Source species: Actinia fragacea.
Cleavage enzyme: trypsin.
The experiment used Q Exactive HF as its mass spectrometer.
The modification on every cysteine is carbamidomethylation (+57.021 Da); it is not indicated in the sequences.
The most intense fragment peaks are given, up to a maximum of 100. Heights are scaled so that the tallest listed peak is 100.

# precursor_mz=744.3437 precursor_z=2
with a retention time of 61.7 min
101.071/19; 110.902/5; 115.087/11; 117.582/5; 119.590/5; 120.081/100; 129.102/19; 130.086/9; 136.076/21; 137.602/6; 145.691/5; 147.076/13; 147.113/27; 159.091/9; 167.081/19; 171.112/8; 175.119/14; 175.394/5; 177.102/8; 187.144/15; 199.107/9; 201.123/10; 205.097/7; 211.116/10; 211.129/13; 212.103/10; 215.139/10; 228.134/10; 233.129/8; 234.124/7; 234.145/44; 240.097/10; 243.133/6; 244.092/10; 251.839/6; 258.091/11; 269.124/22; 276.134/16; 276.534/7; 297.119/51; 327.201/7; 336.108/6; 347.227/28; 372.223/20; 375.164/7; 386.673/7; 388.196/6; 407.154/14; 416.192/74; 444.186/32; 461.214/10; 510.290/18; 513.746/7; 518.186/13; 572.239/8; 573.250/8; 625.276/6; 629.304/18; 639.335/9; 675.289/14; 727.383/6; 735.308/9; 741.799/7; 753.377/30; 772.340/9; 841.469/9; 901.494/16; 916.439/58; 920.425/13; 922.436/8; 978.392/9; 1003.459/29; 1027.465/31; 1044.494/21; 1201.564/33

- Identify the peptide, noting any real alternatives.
  [Gln->pyro-Glu]-QAGGFQYNEYLSK
Certainty: 99%

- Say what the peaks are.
  120.081 is imm F; 416.192 is a5; 916.439 is y7; 297.119 is b4; 234.145 is y2; 444.186 is b5; 1027.465 is y8-NH3; 753.377 is y6; 347.227 is y3; 147.113 is y1; 269.124 is a4; 1044.494 is y8; 136.076 is imm Y; 129.102 is y1-H2O; 101.071 is imm Q; 510.290 is y4; 276.134 is internal FQ; 407.154 is internal YNE; 240.097 is b3; 201.123 is internal LS; 244.092 is internal NE; 212.103 is a3; 735.308 is b7; 130.086 is y1-NH3; 978.392 is b9; 639.335 is y5; 177.102 is internal GF-CO; 572.239 is b6; 513.746 is y8-H2O^2+; 205.097 is internal GF

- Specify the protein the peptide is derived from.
  Surfeit locus protein 4 homolog (LOC116296480, A0A6P8HYG9, Actinia tenebrosa), residues 4 to 16.

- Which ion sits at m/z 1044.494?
  Peak m/z 1044.494 -> y8: the last 8 residues (QYNEYLSK), charge 1+.

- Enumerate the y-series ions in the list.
  y1, y2, y3, y4, y5, y6, y7 and y8.